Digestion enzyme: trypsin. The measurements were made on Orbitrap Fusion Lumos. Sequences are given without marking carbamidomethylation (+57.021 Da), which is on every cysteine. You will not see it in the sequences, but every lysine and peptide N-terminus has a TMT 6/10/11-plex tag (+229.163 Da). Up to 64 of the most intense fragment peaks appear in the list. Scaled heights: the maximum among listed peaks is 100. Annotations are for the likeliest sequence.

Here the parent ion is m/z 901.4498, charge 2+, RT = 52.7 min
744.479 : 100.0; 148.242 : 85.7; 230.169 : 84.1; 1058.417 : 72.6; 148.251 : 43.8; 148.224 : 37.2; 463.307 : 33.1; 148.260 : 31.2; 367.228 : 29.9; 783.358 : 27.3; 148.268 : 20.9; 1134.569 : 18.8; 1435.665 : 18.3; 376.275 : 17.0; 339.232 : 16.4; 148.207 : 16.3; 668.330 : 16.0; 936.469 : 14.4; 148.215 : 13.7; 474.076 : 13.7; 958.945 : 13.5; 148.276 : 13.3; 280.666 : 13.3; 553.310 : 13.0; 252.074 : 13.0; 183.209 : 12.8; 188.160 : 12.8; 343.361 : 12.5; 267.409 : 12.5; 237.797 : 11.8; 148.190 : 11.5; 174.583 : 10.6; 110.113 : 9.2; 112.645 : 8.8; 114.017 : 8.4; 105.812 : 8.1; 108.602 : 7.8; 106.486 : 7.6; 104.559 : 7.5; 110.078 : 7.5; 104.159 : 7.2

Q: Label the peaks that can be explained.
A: 230.169 is intact tag; 339.232 is a1; 367.228 is b1; 376.275 is y1; 463.307 is y2; 553.310 is b2; 668.330 is b3; 744.479 is y5; 783.358 is b4; 1058.417 is b6; 1134.569 is y8; 1435.665 is y10

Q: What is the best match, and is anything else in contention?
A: HWDDCDPALSK
ID confidence: near certain, 99%

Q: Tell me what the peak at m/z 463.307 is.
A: The signal at m/z 463.307 corresponds to y2, namely the last 2 residues (SK), charge 1+.

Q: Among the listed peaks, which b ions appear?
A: b1, b2, b3, b4 and b6.